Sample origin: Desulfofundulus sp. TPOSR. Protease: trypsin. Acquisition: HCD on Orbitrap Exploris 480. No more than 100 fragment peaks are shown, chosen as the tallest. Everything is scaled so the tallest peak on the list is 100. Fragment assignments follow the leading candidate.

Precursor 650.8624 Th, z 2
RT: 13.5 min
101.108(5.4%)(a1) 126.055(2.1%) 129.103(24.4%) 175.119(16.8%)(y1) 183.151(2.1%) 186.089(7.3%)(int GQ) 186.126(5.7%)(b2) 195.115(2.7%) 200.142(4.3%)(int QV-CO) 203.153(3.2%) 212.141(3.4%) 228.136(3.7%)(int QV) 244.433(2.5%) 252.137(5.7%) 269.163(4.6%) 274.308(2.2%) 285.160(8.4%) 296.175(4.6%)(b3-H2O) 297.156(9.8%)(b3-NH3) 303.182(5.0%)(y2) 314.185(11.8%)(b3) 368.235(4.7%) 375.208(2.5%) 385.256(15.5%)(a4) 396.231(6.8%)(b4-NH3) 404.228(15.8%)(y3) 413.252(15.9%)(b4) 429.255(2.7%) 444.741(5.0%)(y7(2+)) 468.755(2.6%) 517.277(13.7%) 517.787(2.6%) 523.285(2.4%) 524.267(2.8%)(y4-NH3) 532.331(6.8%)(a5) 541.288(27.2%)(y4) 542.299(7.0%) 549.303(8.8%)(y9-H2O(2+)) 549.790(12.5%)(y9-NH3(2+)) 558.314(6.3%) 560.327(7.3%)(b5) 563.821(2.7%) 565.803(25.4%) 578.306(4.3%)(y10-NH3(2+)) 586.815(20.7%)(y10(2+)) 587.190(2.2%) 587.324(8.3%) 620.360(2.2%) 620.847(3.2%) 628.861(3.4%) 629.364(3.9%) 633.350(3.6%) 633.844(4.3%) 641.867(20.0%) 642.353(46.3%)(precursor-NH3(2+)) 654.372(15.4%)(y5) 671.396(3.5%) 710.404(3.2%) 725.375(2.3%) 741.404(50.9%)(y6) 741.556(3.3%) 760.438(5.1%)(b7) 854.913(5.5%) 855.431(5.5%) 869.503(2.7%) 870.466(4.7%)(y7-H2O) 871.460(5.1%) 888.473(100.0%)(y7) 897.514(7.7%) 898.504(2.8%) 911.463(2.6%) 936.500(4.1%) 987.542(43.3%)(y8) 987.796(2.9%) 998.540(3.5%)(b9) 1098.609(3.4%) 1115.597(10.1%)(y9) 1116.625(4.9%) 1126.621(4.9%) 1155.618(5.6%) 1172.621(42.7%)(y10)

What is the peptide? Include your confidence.
* KGQVFSLHTQR [99%]